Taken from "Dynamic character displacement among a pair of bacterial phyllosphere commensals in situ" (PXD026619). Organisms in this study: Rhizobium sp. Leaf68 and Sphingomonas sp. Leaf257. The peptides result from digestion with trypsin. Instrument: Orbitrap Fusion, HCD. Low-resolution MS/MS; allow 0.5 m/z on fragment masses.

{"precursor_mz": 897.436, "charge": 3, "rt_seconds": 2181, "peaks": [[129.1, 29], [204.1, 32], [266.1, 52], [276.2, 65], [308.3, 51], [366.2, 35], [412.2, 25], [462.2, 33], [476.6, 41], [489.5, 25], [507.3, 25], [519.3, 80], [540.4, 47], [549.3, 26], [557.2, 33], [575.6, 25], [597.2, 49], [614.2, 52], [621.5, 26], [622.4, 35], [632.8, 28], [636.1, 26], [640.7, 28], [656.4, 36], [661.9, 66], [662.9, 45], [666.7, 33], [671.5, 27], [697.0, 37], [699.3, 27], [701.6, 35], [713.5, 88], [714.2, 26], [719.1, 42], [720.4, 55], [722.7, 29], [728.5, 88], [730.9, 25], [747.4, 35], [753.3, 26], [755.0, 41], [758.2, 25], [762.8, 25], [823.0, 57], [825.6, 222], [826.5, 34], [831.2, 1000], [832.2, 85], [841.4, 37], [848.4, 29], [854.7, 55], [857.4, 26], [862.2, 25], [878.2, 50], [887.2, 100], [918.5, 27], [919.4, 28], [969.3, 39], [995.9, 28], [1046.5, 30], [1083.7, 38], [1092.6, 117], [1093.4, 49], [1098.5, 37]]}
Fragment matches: y2 276.2, y4 462.2, y5 519.3, y6 656.4, y7 713.5, y8 841.4, y10 1098.5, y15++ 823.0, y16++ 887.2, y21++ 1092.6, y24+++ 831.2, b5 507.3, b10 918.5, b11 1046.5
Peptide: KAPPLPAGADQPTNYAEQQGHGGETR (confidence 99%)
Modifications: none | Chemical formula: C114H176N36O40 | Theoretical neutral mass: 2689.2845 Da | Matched intensity: 46% | Source protein: Catalase (HKX05_19820, A0A7Y7QYC4) | Residues: 20-45 | Measured neutral mass: 2689.286 Da